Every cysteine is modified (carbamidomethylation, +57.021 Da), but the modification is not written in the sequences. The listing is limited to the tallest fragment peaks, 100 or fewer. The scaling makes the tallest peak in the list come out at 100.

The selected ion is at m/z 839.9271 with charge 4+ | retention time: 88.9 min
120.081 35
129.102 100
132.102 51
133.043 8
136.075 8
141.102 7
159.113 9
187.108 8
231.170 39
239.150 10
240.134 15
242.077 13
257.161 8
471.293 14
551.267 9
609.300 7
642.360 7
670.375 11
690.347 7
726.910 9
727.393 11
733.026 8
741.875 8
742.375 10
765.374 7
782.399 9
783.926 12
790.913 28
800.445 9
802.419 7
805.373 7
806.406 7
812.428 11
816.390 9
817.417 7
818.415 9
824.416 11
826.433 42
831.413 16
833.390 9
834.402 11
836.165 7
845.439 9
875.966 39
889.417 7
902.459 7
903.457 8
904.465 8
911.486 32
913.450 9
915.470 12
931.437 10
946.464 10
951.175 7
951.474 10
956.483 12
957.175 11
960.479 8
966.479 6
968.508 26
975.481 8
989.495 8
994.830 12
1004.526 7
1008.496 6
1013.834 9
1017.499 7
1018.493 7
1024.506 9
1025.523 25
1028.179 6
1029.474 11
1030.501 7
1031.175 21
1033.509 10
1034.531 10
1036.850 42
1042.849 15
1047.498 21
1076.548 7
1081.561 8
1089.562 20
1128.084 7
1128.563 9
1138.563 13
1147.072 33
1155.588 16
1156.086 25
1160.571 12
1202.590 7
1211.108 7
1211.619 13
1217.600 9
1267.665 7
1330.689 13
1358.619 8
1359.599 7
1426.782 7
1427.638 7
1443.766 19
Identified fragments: 132.102 is y1 +L; 231.170 is y2 +V; 257.161 is b2 +KQ; 471.293 is b4 +TI; 642.360 is b6 +GN; 889.417 is b8 +SC; 1047.498 is b10 +GT; 1160.571 is b11 +I; 1217.600 is b12 +G; 609.300 is b12^2+; 1330.689 is b13 +L; 1443.766 is b14 +I; 790.913 is b15^2+ +H; 826.433 is b16^2+ +A; 875.966 is b17^2+ +V; 911.486 is b18^2+ +A; 968.508 is b19^2+ +N; 1025.523 is b20^2+ +N; 1089.562 is b21^2+ +Q; 1147.072 is b22^2+ +D; 1211.108 is b23^2+ +K; 1267.665 is b24^2+ +L; 845.439 is b24^3+; 956.483 is b27^3+ +GFE; 994.830 is b28^3+ +D; 1013.834 is b29^3+ +G; 1042.849 is b30^3+ +S; 805.373 is y8-18; 239.150 is b2-18; 240.134 is b2-17; 120.081 is b2-18^2+; 1029.474 is b10-18; 782.399 is b15-17^2+; 817.417 is b16-18^2+; 1138.563 is b22-17^2+; 1202.590 is b23-17^2+; 159.113 is int. SV-28; 187.108 is int. SV; 133.043 is imm(C(cam)); 1211.619 is b23^2+ iso1
Peptide call: KQTIGNSCGTIGLIHAVANNQDKLGFEDGSVL - 0.99
Formula: C143H234N42O49S; Calculated mass: 3355.6831 Da; Matched intensity: 50%; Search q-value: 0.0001; Source protein: Ubiquitin carboxyl-terminal hydrolase isozyme L1 (UCHL1, P09936); Protein's organism: Homo sapiens; Observed mass: 3355.679 Da; Stretches of unproven order: K1-Q2, T3-I4, G5-N6, S7-C8, G9-T10, G25-E27

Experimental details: The sample is from Homo sapiens. Conditions of this sample: material: frontal cortex; clinical group: Alzheimer's disease. The proteins underwent Lys-N digestion. The instrument was Orbitrap Eclipse, and the fragmentation method was HCD.